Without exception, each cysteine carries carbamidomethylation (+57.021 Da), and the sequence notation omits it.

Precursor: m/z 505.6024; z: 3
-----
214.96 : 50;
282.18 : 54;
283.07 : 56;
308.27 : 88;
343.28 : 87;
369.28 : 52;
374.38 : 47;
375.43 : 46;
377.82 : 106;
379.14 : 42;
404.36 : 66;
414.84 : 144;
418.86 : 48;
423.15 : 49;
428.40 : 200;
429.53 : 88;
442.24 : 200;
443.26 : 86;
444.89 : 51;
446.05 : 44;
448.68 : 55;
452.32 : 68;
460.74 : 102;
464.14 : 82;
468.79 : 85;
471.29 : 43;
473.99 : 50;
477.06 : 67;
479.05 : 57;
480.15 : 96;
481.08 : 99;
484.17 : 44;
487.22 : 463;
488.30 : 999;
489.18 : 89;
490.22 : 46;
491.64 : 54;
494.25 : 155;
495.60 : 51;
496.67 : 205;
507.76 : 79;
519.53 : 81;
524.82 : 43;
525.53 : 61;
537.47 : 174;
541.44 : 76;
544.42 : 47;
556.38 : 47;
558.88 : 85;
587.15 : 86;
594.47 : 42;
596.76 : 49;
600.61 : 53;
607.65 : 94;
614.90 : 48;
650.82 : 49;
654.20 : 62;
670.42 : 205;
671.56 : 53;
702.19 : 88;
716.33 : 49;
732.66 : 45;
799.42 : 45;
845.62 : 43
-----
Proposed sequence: TLQVNCEEIPALK
Match probability: 0.99
Chemical formula: C65H111N17O22S
Intensity explained: 22%
Cleavages seen: 8 of 12
Protein match: Lysine-specific demethylase 3A (Kdm3a, Q6PCM1)
Protein positions: 220-232
Protein's organism: Mus musculus
Measured neutral mass: 1513.785 Da
Residues the ladder does not order: T1-L2, P10-K13
Assignments: b_3 (343.28) | y_4 (428.40) | b_4 (442.24) | y_8++ (480.15) | y_9++ (537.47) | y_5 (541.44) | b_5 (556.38) | y_10++ (587.15) | y_11++ (650.82) | y_6 (670.42) | y_6 M+1 (671.56) | b_6 (716.33) | y_7 (799.42)

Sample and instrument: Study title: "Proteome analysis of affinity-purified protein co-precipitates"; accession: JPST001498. Species of origin: Mus musculus. Recorded for this sample: strain: 3T3-L1; material: pre-adipocyte cells; treatment: bait: FLAG-tagged human JMJD1A; extract: tandem affinity purification (anti-FLAG then anti-JMJD1A). Cleaved with trypsin. Source instrument: LTQ Orbitrap Elite. The fragment scans are low resolution (about ±0.5 m/z).